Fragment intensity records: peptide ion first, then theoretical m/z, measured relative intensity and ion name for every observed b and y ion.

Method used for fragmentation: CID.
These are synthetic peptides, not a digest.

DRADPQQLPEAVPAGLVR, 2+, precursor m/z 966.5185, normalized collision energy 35
272.135 , 0.01 = b2
343.172 , 0.09 = b3
387.271 , 0.01 = y3
444.293 , 0.01 = y4
456.269 , 0.01 = y9++
458.199 , 0.60 = b4
511.257 , 0.01 = b9++
515.330 , 0.01 = y5
555.252 , 0.01 = b5
561.338 , 0.01 = y11++
575.778 , 0.01 = b10++
611.297 , 0.01 = b11++
612.383 , 0.05 = y6
625.367 , 0.01 = y12++
683.311 , 0.01 = b6
689.396 , 0.01 = y13++
709.357 , 0.01 = b13++
711.451 , 0.02 = y7
737.922 , 0.01 = y14++
744.876 , 0.01 = b14++
782.488 , 0.08 = y8
811.369 , 0.02 = b7
829.928 , 0.01 = b16++
830.954 , 0.01 = y16++
879.463 , 0.01 = b17++
909.005 , 0.45 = y17++
911.531 , 0.01 = y9
924.453 , 0.04 = b8
1008.584 , 0.13 = y10
1121.668 , 0.04 = y11
1150.549 , 0.06 = b10
1221.586 , 0.01 = b11
1249.726 , 0.02 = y12
1320.654 , 0.07 = b12
1377.785 , 0.01 = y13
1417.707 , 0.01 = b13
1474.838 , 1.00 = y14
1488.744 , 0.01 = b14
1545.766 , 0.01 = b15
1589.865 , 0.01 = y15
1658.850 , 0.01 = b16
1660.902 , 0.02 = y16
1757.918 , 0.02 = b17

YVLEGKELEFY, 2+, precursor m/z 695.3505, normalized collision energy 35
263.139 , 0.30 = b2
329.150 , 0.55 = y2
376.223 , 0.13 = b3
410.216 , 0.01 = b7++
443.221 , 0.01 = y7++
458.192 , 0.07 = y3
466.758 , 0.01 = b8++
505.266 , 0.18 = b4
507.743 , 0.01 = y8++
531.279 , 0.11 = b9++
562.287 , 0.04 = b5
564.285 , 0.47 = y9++
571.276 , 0.03 = y4
604.814 , 0.36 = b10++
613.819 , 0.02 = y10++
690.382 , 0.01 = b6
700.319 , 0.01 = y5
819.425 , 0.06 = b7
828.414 , 0.04 = y6
885.435 , 0.48 = y7
932.509 , 0.27 = b8
1014.478 , 0.30 = y8
1061.551 , 1.00 = b9
1127.562 , 0.63 = y9
1208.620 , 0.21 = b10
1226.630 , 0.01 = y10

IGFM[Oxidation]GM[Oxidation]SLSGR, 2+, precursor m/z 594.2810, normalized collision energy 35
171.113 , 0.01 = b2
175.119 , 0.02 = y1
232.140 , 0.12 = y2
260.148 , 0.01 = y5++
318.181 , 0.11 = b3
319.172 , 0.33 = y3
432.257 , 0.11 = y4
435.694 , 0.21 = y8++
465.217 , 0.22 = b4
509.228 , 1.00 = y9++
519.289 , 0.30 = y5
522.238 , 0.04 = b5
537.739 , 0.54 = y10++
666.324 , 0.10 = y6
669.273 , 0.06 = b6
723.345 , 0.66 = y7
756.305 , 0.05 = b7
869.390 , 0.09 = b8
870.381 , 0.37 = y8
956.422 , 0.05 = b9
1013.443 , 0.02 = b10
1017.449 , 0.04 = y9
1074.471 , 0.14 = y10

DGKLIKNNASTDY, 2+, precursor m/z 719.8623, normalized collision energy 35
297.108 , 0.06 = y2
301.151 , 0.03 = b3
328.211 , 0.01 = b6++
385.232 , 0.01 = b7++
398.156 , 0.03 = y3
414.235 , 0.15 = b4
442.253 , 0.08 = b8++
456.707 , 0.01 = y8++
477.772 , 0.02 = b9++
485.188 , 0.04 = y4
513.249 , 0.01 = y9++
521.288 , 0.03 = b10++
527.319 , 0.27 = b5
556.225 , 0.03 = y5
569.791 , 0.01 = y10++
571.812 , 0.12 = b11++
629.325 , 1.00 = b12++
633.838 , 0.05 = y11++
655.414 , 0.09 = b6
662.349 , 0.37 = y12++
670.268 , 0.03 = y6
769.457 , 0.02 = b7
784.311 , 0.05 = y7
883.500 , 0.06 = b8
912.406 , 0.29 = y8
954.537 , 0.18 = b9
1025.490 , 0.22 = y9
1041.569 , 0.10 = b10
1138.574 , 0.14 = y10
1142.616 , 0.04 = b11
1257.643 , 0.01 = b12
1266.669 , 0.01 = y11
1323.690 , 0.01 = y12

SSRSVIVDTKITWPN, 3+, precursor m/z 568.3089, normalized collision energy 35
166.090 , 0.01 = b3++
175.071 , 0.01 = b2
230.114 , 0.26 = y2
259.140 , 0.01 = b5++
315.682 , 0.02 = b6++
331.172 , 0.04 = b3
365.216 , 0.03 = b7++
416.193 , 0.33 = y3
418.204 , 0.02 = b4
422.730 , 0.03 = b8++
430.237 , 0.03 = y7++
473.254 , 0.09 = b9++
487.751 , 0.05 = y8++
517.241 , 0.06 = y4
517.273 , 0.06 = b5
537.285 , 0.08 = y9++
537.301 , 0.08 = b10++
593.827 , 0.06 = y10++
593.843 , 0.06 = b11++
630.325 , 0.12 = y5
630.357 , 0.12 = b6
644.367 , 0.91 = b12++
686.877 , 0.02 = y12++
729.425 , 0.17 = b7
737.407 , 1.00 = b13++
758.420 , 0.05 = y6
764.928 , 0.04 = y13++
785.933 , 0.25 = b14++
844.452 , 0.05 = b8
859.467 , 0.14 = y7
945.500 , 0.22 = b9
974.494 , 0.02 = y8
1073.563 , 0.01 = y9
1073.595 , 0.01 = b10

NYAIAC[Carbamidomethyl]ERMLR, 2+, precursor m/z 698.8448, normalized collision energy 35
278.114 , 0.44 = b2
288.203 , 0.84 = y2
349.151 , 0.71 = b3
419.243 , 0.31 = y3
462.235 , 0.16 = b4
468.231 , 0.10 = y7++
489.727 , 0.07 = b8++
524.773 , 0.85 = y8++
533.272 , 0.56 = b5
575.345 , 0.60 = y4
693.302 , 0.12 = b6
704.387 , 0.04 = y5
822.345 , 0.50 = b7
864.418 , 0.28 = y6
935.455 , 0.09 = y7
978.446 , 0.12 = b8
1048.539 , 1.00 = y8
1109.487 , 0.11 = b9
1119.576 , 0.05 = y9
1222.571 , 0.84 = b10

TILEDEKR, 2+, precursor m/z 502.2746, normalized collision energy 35
175.119 , 0.04 = y1
215.139 , 0.24 = b2
274.145 , 0.01 = y4++
303.214 , 0.26 = y2
328.223 , 0.05 = b3
338.667 , 0.01 = y5++
395.209 , 0.84 = y6++
415.219 , 0.01 = b7++
432.257 , 0.08 = y3
451.751 , 0.10 = y7++
457.266 , 0.04 = b4
547.283 , 0.18 = y4
572.293 , 0.03 = b5
676.326 , 0.37 = y5
701.335 , 0.08 = b6
789.410 , 1.00 = y6
829.430 , 0.01 = b7
902.494 , 0.01 = y7

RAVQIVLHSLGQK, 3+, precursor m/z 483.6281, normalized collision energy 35
138.089 , 0.01 = y2++
147.113 , 0.10 = y1
164.111 , 0.01 = b3++
223.142 , 0.03 = y4++
228.140 , 0.04 = b4++
228.146 , 0.04 = b2
275.171 , 0.04 = y2
284.682 , 0.11 = b5++
327.214 , 0.14 = b3
332.193 , 0.08 = y3
334.216 , 0.16 = b6++
335.188 , 1.00 = y6++
390.758 , 0.17 = b7++
391.730 , 0.53 = y7++
441.264 , 0.21 = y8++
445.277 , 0.26 = y4
455.272 , 0.97 = b4
459.288 , 0.45 = b8++
497.806 , 0.04 = y9++
502.804 , 0.14 = b9++
532.309 , 0.38 = y5
559.346 , 0.06 = b10++
561.835 , 0.08 = y10++
568.357 , 0.48 = b5
587.856 , 0.29 = b11++
611.369 , 0.17 = y11++
646.888 , 0.08 = y12++
667.425 , 0.38 = b6
669.368 , 1.00 = y6
780.509 , 0.27 = b7
782.452 , 0.34 = y7
881.520 , 0.07 = y8
917.568 , 0.01 = b8
1122.663 , 0.01 = y10

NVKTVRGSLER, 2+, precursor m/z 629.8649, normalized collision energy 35
214.119 , 0.03 = b2
281.153 , 0.01 = y5++
304.162 , 0.07 = y2
342.214 , 0.02 = b3
349.719 , 0.01 = b6++
359.204 , 0.01 = y6++
408.738 , 0.08 = y7++
417.246 , 0.06 = y3
421.746 , 0.01 = b8++
443.261 , 0.10 = b4
459.262 , 0.09 = y8++
478.288 , 0.01 = b9++
504.278 , 0.03 = y4
523.309 , 0.16 = y9++
542.330 , 0.05 = b5
561.299 , 0.64 = y5
572.844 , 0.16 = y10++
698.431 , 0.22 = b6
717.400 , 0.04 = y6
816.469 , 0.04 = y7
842.484 , 0.03 = b8
917.516 , 0.04 = y8
955.568 , 0.05 = b9
1045.611 , 0.01 = y9
1084.611 , 1.00 = b10

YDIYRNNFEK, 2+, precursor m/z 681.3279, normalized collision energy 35
276.155 , 0.02 = y2
279.098 , 0.04 = b2
392.182 , 0.02 = b3
404.209 , 0.01 = y6++
423.224 , 0.03 = y3
470.220 , 0.01 = b7++
485.741 , 0.04 = y7++
537.267 , 0.02 = y4
542.283 , 1.00 = y8++
543.754 , 0.04 = b8++
555.245 , 0.01 = b4
599.796 , 0.09 = y9++
608.275 , 0.01 = b9++
651.310 , 0.05 = y5
711.346 , 0.04 = b5
807.411 , 0.06 = y6
825.389 , 0.04 = b6
939.432 , 0.10 = b7
970.474 , 0.10 = y7
1083.558 , 0.03 = y8
1086.500 , 0.17 = b8
1198.585 , 0.04 = y9
1215.543 , 0.31 = b9

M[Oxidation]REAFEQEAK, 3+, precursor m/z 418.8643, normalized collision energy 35
147.113 , 0.06 = y1
174.100 , 0.01 = y3++
217.097 , 0.02 = b3++
218.150 , 0.18 = y2
238.129 , 0.09 = y4++
252.615 , 0.15 = b4++
302.650 , 0.23 = y5++
304.144 , 0.07 = b2
326.150 , 0.44 = b5++
347.193 , 0.24 = y3
376.185 , 0.59 = y6++
390.671 , 1.00 = b6++
411.703 , 0.04 = y7++
433.186 , 0.09 = b3
454.700 , 0.14 = b7++
475.251 , 0.76 = y4
476.225 , 0.17 = y8++
504.223 , 0.77 = b4
519.221 , 0.36 = b8++
554.740 , 0.18 = b9++
604.294 , 0.84 = y5
651.292 , 0.24 = b5
751.362 , 0.10 = y6
780.334 , 0.05 = b6
822.399 , 0.01 = y7
908.393 , 0.01 = b7

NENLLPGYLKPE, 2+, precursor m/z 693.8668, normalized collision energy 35
244.093 , 0.03 = b2
245.113 , 0.14 = y2
358.136 , 0.05 = b3
373.208 , 0.08 = y3
402.219 , 0.01 = y7++
458.761 , 0.01 = y8++
471.220 , 0.18 = b4
486.292 , 0.04 = y4
515.303 , 0.01 = y9++
571.814 , 0.01 = b10++
572.324 , 0.01 = y10++
584.304 , 0.51 = b5
620.340 , 0.03 = b11++
636.845 , 0.01 = y11++
649.356 , 0.02 = y5
681.357 , 0.01 = b6
706.377 , 0.02 = y6
738.378 , 0.01 = b7
803.430 , 1.00 = y7
901.441 , 0.05 = b8
916.514 , 0.22 = y8
1014.525 , 0.14 = b9
1029.598 , 0.04 = y9
1142.620 , 0.31 = b10
1143.641 , 0.22 = y10
1239.673 , 0.01 = b11
1272.683 , 0.01 = y11